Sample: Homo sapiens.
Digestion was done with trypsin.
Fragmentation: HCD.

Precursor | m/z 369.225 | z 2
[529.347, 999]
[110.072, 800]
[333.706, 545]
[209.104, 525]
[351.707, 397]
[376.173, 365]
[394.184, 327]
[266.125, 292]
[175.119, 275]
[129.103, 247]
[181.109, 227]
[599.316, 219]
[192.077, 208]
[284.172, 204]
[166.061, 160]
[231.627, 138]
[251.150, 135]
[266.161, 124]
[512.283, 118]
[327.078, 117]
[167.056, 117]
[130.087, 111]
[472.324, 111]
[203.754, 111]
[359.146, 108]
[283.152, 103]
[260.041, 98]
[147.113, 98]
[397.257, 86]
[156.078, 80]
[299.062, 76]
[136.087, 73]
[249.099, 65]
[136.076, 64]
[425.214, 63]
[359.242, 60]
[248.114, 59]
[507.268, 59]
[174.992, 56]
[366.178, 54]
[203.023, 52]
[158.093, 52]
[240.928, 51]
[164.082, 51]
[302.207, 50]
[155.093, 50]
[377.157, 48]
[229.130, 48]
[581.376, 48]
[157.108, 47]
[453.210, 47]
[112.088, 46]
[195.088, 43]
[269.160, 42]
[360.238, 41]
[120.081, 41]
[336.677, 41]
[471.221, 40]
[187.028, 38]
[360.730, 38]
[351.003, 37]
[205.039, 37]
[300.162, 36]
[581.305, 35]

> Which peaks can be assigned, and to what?
- y1 +R, 175.119
- y3 +LA, 359.242
- y4 +I, 472.324
- y5 +G, 529.347
- y6^2 +H, 333.706
- b2 +AH, 209.104
- b3 +G, 266.125
- y1-H2O, 157.108
- y1-NH3, 158.093
- y2-NH3, 229.130
- b3-H2O, 248.114
- a2, 181.109
- int HG, 195.088
- imm(H), 110.072
- imm(R-NH3), 112.088

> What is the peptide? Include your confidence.
AHGILAR [0.99]

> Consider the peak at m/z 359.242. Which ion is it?
What appears at m/z 359.242 is y3, namely the last 3 residues (LAR), charge 1+.

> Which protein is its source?
Cyclic AMP-dependent transcription factor ATF-1 (ATF1, P18846), residues 54 to 60.

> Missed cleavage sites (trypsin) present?
The peptide contains none.

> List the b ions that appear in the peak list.
b2 and b3.